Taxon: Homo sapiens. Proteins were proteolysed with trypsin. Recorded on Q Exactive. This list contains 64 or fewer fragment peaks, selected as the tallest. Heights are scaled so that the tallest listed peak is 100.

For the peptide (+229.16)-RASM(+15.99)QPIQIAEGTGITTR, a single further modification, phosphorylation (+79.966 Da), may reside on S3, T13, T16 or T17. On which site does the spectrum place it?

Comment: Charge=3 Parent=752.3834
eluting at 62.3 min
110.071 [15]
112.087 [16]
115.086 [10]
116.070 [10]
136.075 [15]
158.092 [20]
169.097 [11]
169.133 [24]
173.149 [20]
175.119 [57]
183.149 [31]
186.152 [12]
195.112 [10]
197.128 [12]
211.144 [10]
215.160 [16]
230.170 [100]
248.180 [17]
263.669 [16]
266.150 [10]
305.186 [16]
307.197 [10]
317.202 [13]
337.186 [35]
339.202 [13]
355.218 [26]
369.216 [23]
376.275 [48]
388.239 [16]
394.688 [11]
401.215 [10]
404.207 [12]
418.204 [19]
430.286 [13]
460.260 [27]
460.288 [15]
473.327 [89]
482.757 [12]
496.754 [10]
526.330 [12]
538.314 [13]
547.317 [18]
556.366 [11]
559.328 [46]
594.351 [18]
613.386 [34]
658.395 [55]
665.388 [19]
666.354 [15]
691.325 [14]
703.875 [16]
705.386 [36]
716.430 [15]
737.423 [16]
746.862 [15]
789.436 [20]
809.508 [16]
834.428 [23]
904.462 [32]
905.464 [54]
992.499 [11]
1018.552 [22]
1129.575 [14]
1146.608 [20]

Fits S3, not T13: y(7) at 705.386, y(9) at 905.464 and y(10) at 1018.552. The ions y(7) at 705.386, y(9) at 905.464 and y(10) at 1018.552 fit S3 and not T16. ion(s): y(7) at 705.386, y(9) at 905.464 and y(10) at 1018.552 | fits: S3 | does not fit: T17. Localized to S3: (+229.16)-RAS(+79.97)M(+15.99)QPIQIAEGTGITTR.

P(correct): 99%
Fragment matches:
112.087 → Imm-R-NH3
158.092 → y(1)-NH3
175.119 → y(1)
230.170 → tag ion
263.669 → b(3)-H3PO4²⁺
337.186 → b(4)-H3PO4²⁺
339.202 → internal-QPI
401.215 → b(5)-H3PO4²⁺
526.330 → b(3)-H3PO4
547.317 → y(5)
705.386 → y(7)
834.428 → y(8)
905.464 → y(9)
1018.552 → y(10)
1129.575 → y(11)-NH3
1146.608 → y(11)